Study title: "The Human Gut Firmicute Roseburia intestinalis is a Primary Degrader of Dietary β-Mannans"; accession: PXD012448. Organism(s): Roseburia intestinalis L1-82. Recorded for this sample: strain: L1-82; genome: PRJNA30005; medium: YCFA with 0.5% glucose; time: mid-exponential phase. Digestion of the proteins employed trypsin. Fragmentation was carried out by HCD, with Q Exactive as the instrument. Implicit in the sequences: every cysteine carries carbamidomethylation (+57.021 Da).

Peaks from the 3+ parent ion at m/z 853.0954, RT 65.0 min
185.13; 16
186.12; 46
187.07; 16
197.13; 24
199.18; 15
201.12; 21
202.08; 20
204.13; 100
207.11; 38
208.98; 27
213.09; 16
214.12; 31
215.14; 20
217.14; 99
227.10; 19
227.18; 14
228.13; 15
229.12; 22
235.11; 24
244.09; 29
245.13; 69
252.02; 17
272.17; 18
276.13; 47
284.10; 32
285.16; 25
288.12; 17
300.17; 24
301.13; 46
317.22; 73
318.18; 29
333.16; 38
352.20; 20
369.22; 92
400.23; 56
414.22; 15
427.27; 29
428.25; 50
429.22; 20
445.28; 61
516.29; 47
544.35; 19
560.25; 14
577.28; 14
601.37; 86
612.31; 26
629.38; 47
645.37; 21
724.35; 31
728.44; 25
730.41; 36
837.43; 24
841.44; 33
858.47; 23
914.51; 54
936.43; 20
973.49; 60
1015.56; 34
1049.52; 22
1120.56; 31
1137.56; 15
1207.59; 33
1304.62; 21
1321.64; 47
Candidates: {"IMFQGFLWNVNSFDQEGVQLGK": "99%"}
Matched intensity: 64% | Cleavages seen: 16 of 21 | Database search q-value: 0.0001 | Protein match: Glucose-6-phosphate isomerase (pgi, C7GBK3) | Taxon: Roseburia intestinalis | Order not shown by the fragments: I1-M2, F3-G5, W8-N9, G21-K22
Assignments: 204.13 (y2), 217.14 (a2), 601.37 (y6), 317.22 (y3), 245.13 (b2), 445.28 (y4), 973.49 (y9), 428.25 (y4-NH3), 1321.64 (y12), 276.13 (internal FQ), 301.13 (internal WN), 186.12 (y2-H2O), 333.16 (internal FQG), 207.11 (internal SF-CO), 730.41 (y7), 1207.59 (y11), 841.44 (y8-NH3), 1120.56 (y10), 214.12 (internal NV), 724.35 (b6), 318.18 (internal GFL), 244.09 (internal DQ), 427.27 (y4-H2O), 285.16 (internal GVQ), 235.11 (internal SF), 300.17 (internal LW), 837.43 (b7), 858.47 (y8), 1304.62 (y12-NH3), 202.08 (internal NS), 544.35 (y5), 187.07 (internal EG), 1137.56 (b9), 228.13 (internal VQ), 560.25 (b5-NH3), 577.28 (b5)